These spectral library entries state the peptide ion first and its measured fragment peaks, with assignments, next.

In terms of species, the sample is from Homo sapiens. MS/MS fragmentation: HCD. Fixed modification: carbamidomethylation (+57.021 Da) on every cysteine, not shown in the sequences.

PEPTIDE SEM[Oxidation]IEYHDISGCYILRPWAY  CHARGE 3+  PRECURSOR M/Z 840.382
101.071 10
102.055 5 Imm-E
110.072 49 Imm-H
112.087 6 Imm-R-NH3
115.087 5
119.049 9
120.081 28
125.071 12
126.055 15
129.102 13
130.065 25
133.043 19 Imm-C(cam)
136.076 100 Imm-Y
141.102 11
154.050 13
155.081 6
159.092 6 Imm-W
165.055 23
169.097 10
169.134 9
171.076 6
175.119 14
182.081 29 y1
186.123 11
189.087 30 a2
197.129 6
201.123 5 int(IS)
213.087 12
214.118 5
215.138 12
217.082 27 b2
227.175 5 int(IL)
233.131 6 int(M[Oxidation]I-CO)
249.159 9
253.093 20 int(HD)
253.116 6 y2
253.165 10
256.146 18
261.125 5 int(M[Oxidation]I)
265.118 5 int(EY-CO)
268.164 5
284.142 18
293.112 14 int(EY)
300.121 5 b3-CH4SO
301.128 10 int(YH)
326.170 6
355.175 11 int(PWA)
364.115 20 b3
416.155 11 int(YHD)
536.249 12 y4
545.199 10 int(EYHD)
658.283 10
675.326 5 y5-NH3
692.350 35 y5
805.313 8
805.439 52 y6
918.519 38 y7
1021.375 9 b8
1074.592 5
1079.500 4
1081.582 25 y8
1298.628 6 y10
1385.646 5 y11
1614.754 5
Probability: 99%

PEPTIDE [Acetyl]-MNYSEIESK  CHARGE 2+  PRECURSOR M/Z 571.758
120.081 3
129.103 4 y1-H2O
130.087 2 y1-NH3
136.076 8 Imm-Y
146.064 33 a1
147.113 5 y1
174.059 42 b1
216.135 4 y2-H2O
233.093 3
234.146 21 y2
240.099 10
244.129 2
250.120 31 int(NY-CO)
258.109 16
260.198 2
278.114 14 int(NY)
288.102 44 b2
315.167 2
320.125 2
329.182 6
345.179 8 y3-H2O
357.178 14
363.189 15 y3
423.171 10 a3
428.214 12 y7(2+)
451.166 10 b3
454.976 2
459.207 2 int(SEIE)
467.716 3
468.206 7
476.224 5 y8-H2O(2+)
476.282 11
476.721 9 y8-NH3(2+)
477.279 2
485.231 10 y8(2+)
520.189 2 b4-H2O
521.178 2
527.285 2
531.314 3
538.201 3 b4
554.239 2
562.752 5 precursor-H2O(2+)
563.816 7
587.298 3
605.317 19 y5
618.349 13
632.205 2
649.232 4 b5-H2O
650.225 2
674.336 3 y6-H2O
692.349 100 y6
717.417 15
745.856 2
788.454 43
837.395 2 y7-H2O
855.413 40 y7
865.394 5
880.400 2
887.526 3
903.479 2
926.432 2
934.421 2
952.429 23 y8-NH3
969.456 38 y8
Probability: 99%

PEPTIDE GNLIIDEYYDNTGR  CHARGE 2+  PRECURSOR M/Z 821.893
127.051 5
136.076 2 Imm-Y
144.077 1 a2
155.046 8 b2-NH3
172.072 61 b2
173.129 2
175.119 3 y1
199.181 11 int(LI-CO)
201.124 1 int(ID-CO)
203.086 1
227.176 6 int(LI)
229.120 1 int(ID)
232.141 4 y2
240.136 8
245.077 1 int(DE)
257.162 22 a3
267.146 2 b3-H2O
268.130 2 b3-NH3
279.084 1
285.157 100 b3
333.189 3 y3
335.211 1
352.236 1
353.219 18
370.246 18 a4
381.215 5 b4-NH3
398.242 26 b4
447.233 26 y4
455.179 1
466.302 6
483.328 2
494.300 3 b5-NH3
511.332 2
521.223 1 int(IDEY)
545.734 2
554.737 1
562.260 11 y5
596.352 2
624.289 1
708.299 1 y6-NH3
725.324 30 y6
738.367 1 b7-NH3
756.393 1
760.362 1
888.387 34 y7
913.363 1
999.418 5 y8-H2O
1017.432 31 y8
1115.444 4
1132.459 83 y9
1226.590 2
1227.535 4 y10-H2O
1228.517 4 y10-NH3
1245.543 100 y10
1290.596 2
1358.626 18 y11
1403.682 1
Probability: 99%

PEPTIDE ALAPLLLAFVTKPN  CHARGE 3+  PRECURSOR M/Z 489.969
103.054 3
115.087 2
120.081 100 Imm-F
129.102 84
133.061 2 y1
141.102 9 int(AP-CO)
157.133 65 a2
169.097 11 int(AP)
173.128 2 int(VT-CO)
183.149 40 int(PL-CO)
185.128 42 b2
191.118 17 int(AF-CO)
199.180 8 int(LL-CO)
201.123 8 int(VT)
211.144 54 int(PL)
212.139 9 int(TK-H2O)
213.087 7 y2-NH3
219.112 17 int(AF)
219.148 20 int(FV-CO)
225.196 2
226.155 3 int(KP)
227.175 4 int(LL)
228.171 7 a3
230.114 98 y2
230.149 52 int(TK)
247.144 10 int(FV)
253.190 6
256.165 10 b3
282.181 19 int(LAP)
298.212 7 int(LLA)
311.210 2 int(VTK-H2O)
318.181 7 int(AFV)
324.228 47 int(PLL)
329.217 7 int(VTK)
332.197 7 int(LAF)
348.190 8 int(FVT)
353.221 4 b4
358.210 13 y3
363.789 2
367.270 10
369.252 3
395.265 26 int(LAPL)
403.268 2
409.318 3
411.294 2 int(LLLA)
419.229 9 int(AFVT)
421.278 2
435.342 2
437.309 11 int(PLLL)
459.256 27 y4
466.303 17 b5
480.354 8
508.345 14
534.367 3
551.389 10 a6
558.322 18 y5
579.386 16 b6
692.471 3 b7
705.389 8 y6
776.426 3 y7
820.247 2
973.611 2
1333.089 2
1470.100 2
Probability: 99%